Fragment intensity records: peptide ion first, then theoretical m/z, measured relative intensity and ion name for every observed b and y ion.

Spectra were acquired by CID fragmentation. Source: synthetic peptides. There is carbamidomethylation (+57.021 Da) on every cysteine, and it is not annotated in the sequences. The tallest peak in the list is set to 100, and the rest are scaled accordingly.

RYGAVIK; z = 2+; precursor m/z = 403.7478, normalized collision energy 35
147.11;24 "y1", 244.17;1 "y5^2", 260.20;17 "y2", 274.15;1 "b5^2", 320.17;1 "b2",
325.70;4 "y6^2", 330.70;1 "b6^2", 359.27;2 "y3", 377.19;1 "b3", 430.30;1 "y4",
448.23;8 "b4", 487.32;2 "y5", 547.30;87 "b5", 650.39;3 "y6", 660.38;100 "b6"

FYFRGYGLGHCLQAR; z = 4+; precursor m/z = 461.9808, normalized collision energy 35
175.12;8 "y1", 187.61;1 "y3^2", 244.15;2 "y4^2", 246.16;6 "y2", 262.13;2 "y6^3",
281.14;1 "y7^3", 307.66;10 "b4^2", 311.14;100 "b2", 318.84;4 "y8^3", 336.17;1 "b5^2",
337.84;4 "y9^3", 374.21;20 "y3", 392.70;12 "y6^2", 400.20;18 "b10^3", 411.20;1 "y11^3",
417.70;14 "b6^2", 421.21;36 "y7^2", 446.21;6 "b7^2", 453.54;26 "b11^3", 458.21;1 "b3",
477.75;11 "y8^2", 487.30;20 "y4", 502.75;6 "b8^2", 506.26;76 "y9^2", 531.26;9 "b9^2",
533.92;3 "b13^3", 557.60;2 "b14^3", 587.79;78 "y10^2", 599.79;21 "b10^2", 614.31;2 "b4",
616.30;19 "y11^2", 647.33;29 "y5", 671.33;6 "b5", 679.81;1 "b11^2", 694.35;3 "y12^2",
736.35;2 "b12^2", 784.39;1 "y6", 800.38;1 "b13^2", 834.39;4 "b6", 841.41;2 "y7",
849.42;1 "y14^2", 891.41;2 "b7", 1004.50;1 "b8", 1061.52;1 "b9", 1198.58;1 "b10"

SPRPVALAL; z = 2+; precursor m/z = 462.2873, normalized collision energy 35
132.10;1 "y1", 185.09;3 "b2", 203.14;20 "y2", 219.63;1 "b4^2", 269.16;1 "b5^2",
316.22;3 "y3", 341.19;2 "b3", 370.24;1 "y7^2", 396.74;100 "b8^2", 438.25;1 "b4",
486.33;1 "y5", 537.31;4 "b5", 583.38;2 "y6", 608.35;12 "b6", 721.44;53 "b7",
739.48;1 "y7", 792.47;33 "b8", 836.54;1 "y8"

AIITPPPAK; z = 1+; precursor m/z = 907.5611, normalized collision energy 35
298.21;1 "b3", 315.20;7 "y3", 399.26;1 "b4", 412.26;20 "y4", 496.31;1 "b5",
509.31;100 "y5", 593.37;1 "b6", 610.36;11 "y6", 690.42;1 "b7", 723.44;2 "y7",
761.46;2 "b8", 836.52;1 "y8"

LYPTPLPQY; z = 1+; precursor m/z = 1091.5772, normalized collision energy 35
310.14;1 "y2", 374.21;1 "b3", 407.19;56 "y3", 475.26;1 "b4", 520.28;2 "y4",
572.31;1 "b5", 617.33;55 "y5", 685.39;23 "b6", 718.38;3 "y6", 782.44;1 "b7",
815.43;100 "y7", 910.50;8 "b8", 978.49;6 "y8"